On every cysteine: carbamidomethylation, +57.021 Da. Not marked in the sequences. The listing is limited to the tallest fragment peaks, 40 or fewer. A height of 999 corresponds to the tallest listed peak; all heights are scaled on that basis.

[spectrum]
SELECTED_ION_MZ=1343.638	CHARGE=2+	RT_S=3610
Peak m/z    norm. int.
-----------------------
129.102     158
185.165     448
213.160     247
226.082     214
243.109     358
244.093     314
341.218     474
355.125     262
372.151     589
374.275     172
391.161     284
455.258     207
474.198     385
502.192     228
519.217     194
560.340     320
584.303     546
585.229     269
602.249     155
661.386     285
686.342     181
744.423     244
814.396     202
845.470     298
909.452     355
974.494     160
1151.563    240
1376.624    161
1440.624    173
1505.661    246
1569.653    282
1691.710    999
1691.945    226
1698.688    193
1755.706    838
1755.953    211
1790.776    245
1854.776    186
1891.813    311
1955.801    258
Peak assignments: y_3+ at 374.28, y_5+ at 560.34, y_6+ at 661.39, b_2+ at 213.16, b_3+ at 341.22, b_4+ at 455.26, b_5+ at 584.30, y_1-H2O+ at 129.10, y_7-CH4SO+ at 744.42, y_8-CH4SO+ at 845.47, a_2+ at 185.17, int. QNE at 372.15, int. NEF at 391.16, int. QNEF at 519.22
Assignment: VIQNEFTVGEECELETM(+15.99)TGEKVK
Chance of being right: 90%
PTMs: oxidation on M17
Formula: C113H184N28O43S2
Bond coverage: 7 of 22
Organism: Homo sapiens
Order not shown by the fragments: V1-I2, F6-M17, G19-E20, K21-K23

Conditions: Material from Homo sapiens was analysed. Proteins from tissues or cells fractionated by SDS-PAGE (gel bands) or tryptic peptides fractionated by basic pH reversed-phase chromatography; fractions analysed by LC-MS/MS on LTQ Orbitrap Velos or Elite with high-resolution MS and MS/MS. The sample: clinical group: histologically normal; time: fetal; material: liver; extract: basic reversed-phase peptide fractionation; method: basic reversed-phase fractionation, LTQ Orbitrap Elite; fraction: 30. Protein digestion was performed with trypsin. Fragmentation was carried out by HCD.